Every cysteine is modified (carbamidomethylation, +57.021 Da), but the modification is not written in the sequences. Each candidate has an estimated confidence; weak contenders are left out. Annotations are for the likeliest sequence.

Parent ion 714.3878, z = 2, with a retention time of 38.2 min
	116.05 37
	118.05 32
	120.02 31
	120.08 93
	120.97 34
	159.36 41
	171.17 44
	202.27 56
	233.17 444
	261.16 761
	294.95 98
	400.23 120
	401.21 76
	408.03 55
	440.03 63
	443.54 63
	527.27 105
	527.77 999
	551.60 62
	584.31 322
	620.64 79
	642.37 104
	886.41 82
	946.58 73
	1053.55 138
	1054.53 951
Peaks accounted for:
400.23	y3 +PQR
642.37	y5 +NK
1054.53	y9
527.77	y9²⁺
584.31	y10²⁺ +L
261.16	b2 +FL
233.17	a2
120.08	imm. F
Interpretation: FLLPAEN(+0.98)NKPQR (85%)
Chemical formula: C64H102N18O19 | Monoisotopic mass: 1426.7569 Da | Error: +2.9 ppm | Matched intensity: 76% | Backbone bonds with an ion: 4 of 11 | Protein's organism: Homo sapiens | Neutral mass: 1426.761 Da

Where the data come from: The origin of the sample is Homo sapiens. The sample was digested using trypsin. Fragmentation was carried out by HCD.